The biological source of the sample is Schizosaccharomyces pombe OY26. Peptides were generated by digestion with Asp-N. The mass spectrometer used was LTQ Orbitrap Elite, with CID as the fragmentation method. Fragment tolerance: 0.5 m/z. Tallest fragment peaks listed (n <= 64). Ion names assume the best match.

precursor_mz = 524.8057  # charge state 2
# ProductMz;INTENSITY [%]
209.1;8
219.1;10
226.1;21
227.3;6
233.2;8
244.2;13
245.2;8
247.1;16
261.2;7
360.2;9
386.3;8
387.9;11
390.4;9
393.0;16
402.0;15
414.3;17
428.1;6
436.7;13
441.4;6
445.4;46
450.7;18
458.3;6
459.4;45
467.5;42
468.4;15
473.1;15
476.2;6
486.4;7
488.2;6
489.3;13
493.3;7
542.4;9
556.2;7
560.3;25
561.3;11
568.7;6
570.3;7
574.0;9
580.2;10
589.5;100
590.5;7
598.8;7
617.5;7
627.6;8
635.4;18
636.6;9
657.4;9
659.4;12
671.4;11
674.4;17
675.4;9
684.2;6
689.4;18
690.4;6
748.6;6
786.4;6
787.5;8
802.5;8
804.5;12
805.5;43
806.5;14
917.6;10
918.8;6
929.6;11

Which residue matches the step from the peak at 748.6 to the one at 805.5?
Between the peaks lies a gap of 56.9, matching glycine (G), for which the residue mass is 57.0.

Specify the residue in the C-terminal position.
L/I = leucine or isoleucine.

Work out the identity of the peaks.
635.4: y5, 748.6: y6, 805.5: y7, 467.5: y8^2+, 244.2: b2, 414.3: b4, 657.4: b6, 804.5: b7, 917.6: b8, 459.4: b8^2+, 617.5: y5-H2O, 458.3: y8-H2O^2+, 226.1: b2-H2O, 786.4: b7-H2O, 386.3: a4, 636.6: y5 M+1, 806.5: y7 M+1, 918.8: b8 M+1

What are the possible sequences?
DKGIDKFLI
Reliability: 99%